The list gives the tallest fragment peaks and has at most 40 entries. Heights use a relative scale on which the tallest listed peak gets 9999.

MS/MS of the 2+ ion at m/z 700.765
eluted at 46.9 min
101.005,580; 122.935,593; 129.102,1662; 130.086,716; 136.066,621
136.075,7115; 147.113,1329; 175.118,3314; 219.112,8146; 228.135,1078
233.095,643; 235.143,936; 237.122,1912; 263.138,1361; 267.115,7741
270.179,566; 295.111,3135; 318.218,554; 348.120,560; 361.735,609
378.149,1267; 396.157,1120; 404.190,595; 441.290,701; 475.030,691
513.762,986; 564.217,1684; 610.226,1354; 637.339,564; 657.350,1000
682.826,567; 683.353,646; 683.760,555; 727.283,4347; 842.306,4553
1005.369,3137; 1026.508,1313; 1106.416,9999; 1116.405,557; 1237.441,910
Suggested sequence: YMTYDYC[+57.0215]NDR (confidence 0.99)
Modifications: carbamidomethylation on C7
Formula: C59H81N15O21S2
Monoisotopic mass: 1399.5173 Da
Cleavages seen: 7 of 9
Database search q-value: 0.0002
Taxon: Marchantia polymorpha
Precursor neutral mass: 1399.515 Da
Stretches of unproven order: Y1-M2, N8-D9
Assignments:
101.005,580 (?); 122.935,593 (?); 129.102,1662 (?); 130.086,716 (?); 136.066,621 (?)
136.075,7115 (Y immonium); 147.113,1329 (?); 175.118,3314 (y1); 219.112,8146 (?); 228.135,1078 (?)
233.095,643 (int(MT)); 235.143,936 (?); 237.122,1912 (?); 263.138,1361 (?); 267.115,7741 (a2)
270.179,566 (?); 295.111,3135 (b2); 318.218,554 (?); 348.120,560 (?); 361.735,609 (?)
378.149,1267 (b3-H2O); 396.157,1120 (b3); 404.190,595 (y3); 441.290,701 (?); 475.030,691 (?)
513.762,986 (?); 564.217,1684 (y4); 610.226,1354 (y9-H2O^2); 637.339,564 (?); 657.350,1000 (?)
682.826,567 (?); 683.353,646 (?); 683.760,555 (?); 727.283,4347 (y5); 842.306,4553 (y6)
1005.369,3137 (y7); 1026.508,1313 (?); 1106.416,9999 (y8); 1116.405,557 (?); 1237.441,910 (?)

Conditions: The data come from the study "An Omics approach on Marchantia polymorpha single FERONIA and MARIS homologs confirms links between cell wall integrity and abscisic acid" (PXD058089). Sample organism: Marchantia polymorpha. Experimental condition: run type: fraction series; material: thallus with rhizoids; pooled conditions: Tak-1, Tak-2, Mpfer-1, Mpmri-1; extract: strong cation exchange fractionation; fraction: SCX fraction 7. The protease here was trypsin. Spectra were recorded on Q Exactive Plus using HCD fragmentation.